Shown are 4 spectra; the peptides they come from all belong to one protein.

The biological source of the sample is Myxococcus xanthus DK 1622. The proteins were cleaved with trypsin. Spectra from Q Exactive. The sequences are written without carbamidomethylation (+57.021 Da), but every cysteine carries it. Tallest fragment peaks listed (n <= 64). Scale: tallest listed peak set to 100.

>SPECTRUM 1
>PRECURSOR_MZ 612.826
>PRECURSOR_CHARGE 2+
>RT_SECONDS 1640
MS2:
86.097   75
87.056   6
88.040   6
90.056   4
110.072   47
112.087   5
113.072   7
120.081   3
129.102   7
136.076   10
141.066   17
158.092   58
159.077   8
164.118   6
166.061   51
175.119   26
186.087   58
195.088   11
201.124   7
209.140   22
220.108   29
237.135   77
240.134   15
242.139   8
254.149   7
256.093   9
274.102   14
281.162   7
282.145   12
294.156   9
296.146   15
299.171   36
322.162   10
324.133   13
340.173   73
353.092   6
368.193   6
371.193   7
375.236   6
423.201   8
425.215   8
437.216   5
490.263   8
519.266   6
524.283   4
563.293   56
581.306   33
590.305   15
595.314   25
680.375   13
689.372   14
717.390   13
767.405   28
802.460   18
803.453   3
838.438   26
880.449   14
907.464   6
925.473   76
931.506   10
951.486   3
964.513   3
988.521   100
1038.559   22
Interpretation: VHGELVAAWSR [0.99]
Annotated peaks:
  86.097 L/I immonium
  110.072 H immonium
  112.087 R-NH3 immonium
  158.092 y1-NH3
  175.119 y1
  195.088 int. HG
  209.140 a2
  237.135 b2
  294.156 b3
  324.133 int. HGE
  423.201 b4
  437.216 int. HGEL
  519.266 y4
  563.293 y10 2+
  590.305 y5
  689.372 y6
  802.460 y7
  931.506 y8
  988.521 y9

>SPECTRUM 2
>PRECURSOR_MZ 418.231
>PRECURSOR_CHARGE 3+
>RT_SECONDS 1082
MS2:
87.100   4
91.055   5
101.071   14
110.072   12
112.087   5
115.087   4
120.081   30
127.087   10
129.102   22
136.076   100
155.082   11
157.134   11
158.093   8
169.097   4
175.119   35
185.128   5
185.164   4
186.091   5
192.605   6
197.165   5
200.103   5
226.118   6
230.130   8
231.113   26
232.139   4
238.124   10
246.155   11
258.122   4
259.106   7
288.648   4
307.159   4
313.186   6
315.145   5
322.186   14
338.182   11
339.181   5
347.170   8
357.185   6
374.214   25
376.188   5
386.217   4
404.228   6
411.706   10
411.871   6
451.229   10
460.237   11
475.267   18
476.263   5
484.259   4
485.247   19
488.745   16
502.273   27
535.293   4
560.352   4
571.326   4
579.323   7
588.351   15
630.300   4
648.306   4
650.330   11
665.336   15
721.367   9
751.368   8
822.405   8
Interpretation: KFQALYQQAR [0.99]
Annotated peaks:
  101.071 Q immonium
  112.087 R-NH3 immonium
  120.081 F immonium
  136.076 Y immonium
  157.134 int. AL-CO
  158.093 y1-NH3
  175.119 y1
  185.128 int. AL
  200.103 int. QA
  246.155 y2
  313.186 int. QAL
  347.170 int. FQA
  357.185 y3-NH3
  374.214 y3
  386.217 b3-H2O
  404.228 b3
  475.267 b4
  484.259 y4-H2O
  485.247 y4-NH3
  502.273 y4
  560.352 a5
  571.326 b5-NH3
  588.351 b5
  648.306 y5-NH3
  665.336 y5
Probable co-eluting peptide: QFGPAGDKEFR [z=3] - y2 322.186, y3 451.229, y4 579.323, y6 751.368, y7 822.405

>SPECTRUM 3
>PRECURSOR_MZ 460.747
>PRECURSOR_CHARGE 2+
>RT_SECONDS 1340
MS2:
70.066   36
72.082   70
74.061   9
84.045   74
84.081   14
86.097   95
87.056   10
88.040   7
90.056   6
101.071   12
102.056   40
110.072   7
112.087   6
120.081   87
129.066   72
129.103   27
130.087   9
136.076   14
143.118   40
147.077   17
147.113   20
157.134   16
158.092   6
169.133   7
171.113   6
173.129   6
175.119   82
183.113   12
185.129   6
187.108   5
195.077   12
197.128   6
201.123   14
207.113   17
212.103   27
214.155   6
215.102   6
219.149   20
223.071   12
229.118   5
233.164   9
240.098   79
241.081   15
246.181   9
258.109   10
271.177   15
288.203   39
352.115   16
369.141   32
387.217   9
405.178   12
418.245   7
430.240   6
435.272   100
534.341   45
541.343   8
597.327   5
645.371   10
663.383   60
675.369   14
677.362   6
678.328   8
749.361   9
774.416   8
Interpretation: EQEVFIR [0.99]
Annotated peaks:
  72.082 V immonium
  84.045 E-H2O immonium
  86.097 L/I immonium
  101.071 Q immonium
  102.056 a1
  112.087 R-NH3 immonium
  120.081 F immonium
  158.092 y1-NH3
  175.119 y1
  201.123 int. EV-CO
  229.118 int. EV
  240.098 b2-H2O
  241.081 b2-NH3
  258.109 b2
  271.177 y2-NH3
  288.203 y2
  369.141 b3-H2O
  387.217 y6-H2O 2+
  418.245 y3-NH3
  435.272 y3
  534.341 y4
  645.371 y5-H2O
  663.383 y5
  774.416 y6-NH3

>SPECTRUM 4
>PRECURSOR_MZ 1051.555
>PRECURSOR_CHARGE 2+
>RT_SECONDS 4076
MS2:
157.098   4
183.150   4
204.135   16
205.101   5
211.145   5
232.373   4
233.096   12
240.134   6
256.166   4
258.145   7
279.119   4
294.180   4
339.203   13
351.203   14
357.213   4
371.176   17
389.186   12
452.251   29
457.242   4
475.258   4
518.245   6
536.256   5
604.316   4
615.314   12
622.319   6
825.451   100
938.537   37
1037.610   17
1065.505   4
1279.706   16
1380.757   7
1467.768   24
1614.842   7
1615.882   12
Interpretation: VGVTMFSTGNAVLPLYTFGK [0.99]
Annotated peaks:
  157.098 b2
  183.150 int. LP-CO
  204.135 y2
  205.101 int. TM-CO
  211.145 int. LP
  233.096 int. TM
  240.134 int. GVT-H2O
  256.166 b3
  258.145 int. GVT
  279.119 int. MF
  339.203 b4-H2O
  351.203 y3
  357.213 b4
  389.186 int. GVTM
  452.251 y4
  475.258 int. PLYT
  615.314 y5
  825.451 y7
  938.537 y8
  1037.610 y9
  1065.505 b11
  1279.706 y12
  1380.757 y13
  1614.842 y15

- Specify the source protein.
  Transporter (MXAN_3744, Q1D5Z7).

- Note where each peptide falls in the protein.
  KFQALYQQAR (178-187), VGVTMFSTGNAVLPLYTFGK (231-250), EQEVFIR (410-416), VHGELVAAWSR (502-512).

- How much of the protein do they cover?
  Residues covered: 48; residues in the protein: 584; coverage: 8%.